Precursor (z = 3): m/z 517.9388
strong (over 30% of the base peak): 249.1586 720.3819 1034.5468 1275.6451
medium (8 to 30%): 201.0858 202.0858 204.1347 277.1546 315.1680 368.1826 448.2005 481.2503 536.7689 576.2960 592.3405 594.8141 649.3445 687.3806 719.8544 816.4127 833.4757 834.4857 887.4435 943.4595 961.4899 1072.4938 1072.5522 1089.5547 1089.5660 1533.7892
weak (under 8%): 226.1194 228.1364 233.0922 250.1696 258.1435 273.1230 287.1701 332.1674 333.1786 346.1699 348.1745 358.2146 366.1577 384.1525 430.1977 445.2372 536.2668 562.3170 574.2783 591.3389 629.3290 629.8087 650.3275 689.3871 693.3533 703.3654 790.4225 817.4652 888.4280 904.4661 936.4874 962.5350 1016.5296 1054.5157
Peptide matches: {"LYSVQGNTLKDEGK": 0.99}
Modifications: none; Formula: C67H110N18O24; Calculated mass: 1550.7940 Da; Mass error: +0.3 ppm; Explained intensity: 55%; Backbone bonds with an ion: 13 of 13; Observed mass: 1550.795 Da
Fragment assignments: 204.1347 y2; 249.1586 a2; 277.1546 b2; 315.1680 y3-H2O; 333.1786 y3; 346.1699 b3-H2O; 430.1977 y4-H2O; 445.2372 b4-H2O; 448.2005 y4; 481.2503 y9(2+); 536.2668 y10-H2O(2+); 536.7689 y10-NH3(2+); 574.2783 b5-NH3; 576.2960 y5; 594.8141 y11(2+); 629.3290 y12-H2O(2+); 629.8087 y12-NH3(2+); 689.3871 y6; 703.3654 b13(2+); 719.8544 y13(2+); 790.4225 y7; 887.4435 y8-NH3; 904.4661 y8; 961.4899 y9; 1089.5547 y10; 1275.6451 y12

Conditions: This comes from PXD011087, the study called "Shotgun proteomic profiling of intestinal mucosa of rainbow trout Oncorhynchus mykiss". Sampled organism(s): Oncorhynchus mykiss. Sample details: material: posterior intestinal mucosa; treatment: mock exposure (sterile tryptic soya broth); time: 3 days post exposure; extract: FASP tryptic digest. Digestion of the proteins employed trypsin. The instrument was TripleTOF 5600.